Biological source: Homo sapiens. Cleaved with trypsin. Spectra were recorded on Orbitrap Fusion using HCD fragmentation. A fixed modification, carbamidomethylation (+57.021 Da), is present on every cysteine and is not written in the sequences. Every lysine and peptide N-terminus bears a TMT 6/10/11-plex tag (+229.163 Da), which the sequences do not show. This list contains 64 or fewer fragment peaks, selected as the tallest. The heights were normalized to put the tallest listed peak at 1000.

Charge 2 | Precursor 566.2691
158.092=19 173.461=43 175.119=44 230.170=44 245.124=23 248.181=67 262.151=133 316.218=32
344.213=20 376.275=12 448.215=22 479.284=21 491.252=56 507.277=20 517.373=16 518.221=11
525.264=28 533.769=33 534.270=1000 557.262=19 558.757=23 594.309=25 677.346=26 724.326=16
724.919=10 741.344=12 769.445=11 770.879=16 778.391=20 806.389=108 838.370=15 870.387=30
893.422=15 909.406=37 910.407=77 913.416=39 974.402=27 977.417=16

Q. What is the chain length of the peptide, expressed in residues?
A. Length: 7 residues.

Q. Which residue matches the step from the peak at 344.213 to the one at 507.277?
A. It works out to 163.064, which fits tyrosine (Y) (residue mass 163.063).

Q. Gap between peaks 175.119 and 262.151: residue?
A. Between the peaks lies a gap of 87.032, matching serine (S), for which the residue mass is 87.032.

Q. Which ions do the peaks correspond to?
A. [(175.119, "y(1)"), (262.151, "y(2)"), (344.213, "b(1)"), (507.277, "b(2)"), (594.309, "b(3)"), (741.344, "b(4)"), (870.387, "b(5)"), (158.092, "y(1)-NH3"), (245.124, "y(2)-NH3"), (724.326, "y(6)-CH4SO"), (677.346, "b(4)-CH4SO"), (806.389, "b(5)-CH4SO"), (893.422, "b(6)-CH4SO"), (316.218, "a(1)"), (479.284, "a(2)"), (534.270, "precursor-CH4SO(2+)"), (557.262, "precursor-H2O(2+)"), (230.170, "tag ion")]

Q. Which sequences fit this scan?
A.
1) NYSM[Oxidation]ESR | confident

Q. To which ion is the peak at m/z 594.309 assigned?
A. The peak at m/z 594.309 is b(3): the first 3 residues (NYS), charge 1+.

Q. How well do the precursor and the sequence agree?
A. That is an error of +0.6 ppm, since the calculated m/z is 566.2687.

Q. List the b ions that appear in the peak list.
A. b1, b2, b3, b4 and b5.